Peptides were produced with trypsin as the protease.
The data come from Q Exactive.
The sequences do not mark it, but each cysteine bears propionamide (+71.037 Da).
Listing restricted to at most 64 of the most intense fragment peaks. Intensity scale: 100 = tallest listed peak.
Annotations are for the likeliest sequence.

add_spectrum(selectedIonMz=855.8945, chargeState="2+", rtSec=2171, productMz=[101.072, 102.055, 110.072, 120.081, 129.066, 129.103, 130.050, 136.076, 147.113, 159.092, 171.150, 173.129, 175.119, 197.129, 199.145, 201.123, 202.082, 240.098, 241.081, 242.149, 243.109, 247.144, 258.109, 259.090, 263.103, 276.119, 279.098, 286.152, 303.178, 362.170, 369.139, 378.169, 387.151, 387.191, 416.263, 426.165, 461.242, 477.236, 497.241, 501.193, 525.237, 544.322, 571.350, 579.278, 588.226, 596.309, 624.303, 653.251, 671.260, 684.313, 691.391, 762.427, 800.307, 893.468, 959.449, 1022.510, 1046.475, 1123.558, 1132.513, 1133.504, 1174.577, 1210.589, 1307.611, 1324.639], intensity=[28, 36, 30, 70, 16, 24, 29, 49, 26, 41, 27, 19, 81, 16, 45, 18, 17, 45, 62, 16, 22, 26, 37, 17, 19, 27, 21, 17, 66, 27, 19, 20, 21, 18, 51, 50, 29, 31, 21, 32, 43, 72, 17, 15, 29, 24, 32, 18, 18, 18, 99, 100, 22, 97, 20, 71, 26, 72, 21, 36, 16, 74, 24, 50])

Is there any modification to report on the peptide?
Yes, the peptide carries acetylation on the N-terminus.

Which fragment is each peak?
175.119 (y1) | 303.178 (y2) | 416.263 (y3) | 544.322 (y4) | 691.391 (y5) | 762.427 (y6) | 893.468 (y7) | 1022.510 (y8) | 1123.558 (y9) | 1210.589 (y10) | 1324.639 (y11) | 130.050 (b1) | 259.090 (b2) | 387.151 (b3) | 501.193 (b4) | 588.226 (b5) | 286.152 (y2-NH3) | 1307.611 (y11-NH3) | 241.081 (b2-H2O) | 369.139 (b3-H2O) | 671.260 (b6-H2O) | 800.307 (b7-H2O) | 102.055 (a1) | 202.082 (int. NS) | 240.098 (int. EQ-H2O) | 242.149 (int. QI) | 243.109 (int. QN) | 258.109 (int. EQ) | 101.072 (immonium Q) | 120.081 (immonium F)

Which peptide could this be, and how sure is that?
[Acetyl]-SEQNSTEMAFQIQR
Assignment confidence: 0.99

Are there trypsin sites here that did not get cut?
No site was missed.